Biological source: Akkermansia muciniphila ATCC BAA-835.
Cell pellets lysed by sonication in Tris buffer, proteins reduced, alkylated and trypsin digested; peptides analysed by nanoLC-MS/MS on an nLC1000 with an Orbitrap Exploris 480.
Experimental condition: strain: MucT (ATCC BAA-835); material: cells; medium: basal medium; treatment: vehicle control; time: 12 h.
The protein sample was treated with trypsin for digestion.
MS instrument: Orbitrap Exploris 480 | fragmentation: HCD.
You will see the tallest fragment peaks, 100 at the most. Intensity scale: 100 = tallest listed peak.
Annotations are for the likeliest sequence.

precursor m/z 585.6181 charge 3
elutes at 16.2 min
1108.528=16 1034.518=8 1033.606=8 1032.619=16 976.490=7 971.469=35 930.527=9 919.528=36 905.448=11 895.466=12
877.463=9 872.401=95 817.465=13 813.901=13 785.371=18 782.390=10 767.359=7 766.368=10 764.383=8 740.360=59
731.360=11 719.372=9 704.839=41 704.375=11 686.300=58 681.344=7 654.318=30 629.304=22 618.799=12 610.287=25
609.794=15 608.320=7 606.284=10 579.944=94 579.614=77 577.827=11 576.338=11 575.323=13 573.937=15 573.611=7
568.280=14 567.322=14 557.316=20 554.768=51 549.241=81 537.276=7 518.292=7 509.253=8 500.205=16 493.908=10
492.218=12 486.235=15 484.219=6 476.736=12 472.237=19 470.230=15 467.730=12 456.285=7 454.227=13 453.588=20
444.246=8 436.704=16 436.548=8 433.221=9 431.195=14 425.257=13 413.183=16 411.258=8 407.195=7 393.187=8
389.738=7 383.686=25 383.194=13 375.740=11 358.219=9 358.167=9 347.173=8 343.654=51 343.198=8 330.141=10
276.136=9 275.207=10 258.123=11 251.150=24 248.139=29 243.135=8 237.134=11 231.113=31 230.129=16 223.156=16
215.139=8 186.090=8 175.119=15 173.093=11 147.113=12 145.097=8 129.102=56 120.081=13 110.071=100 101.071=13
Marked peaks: nothing assigned
Putative peptide: not identified
Observed mass: 1753.832 Da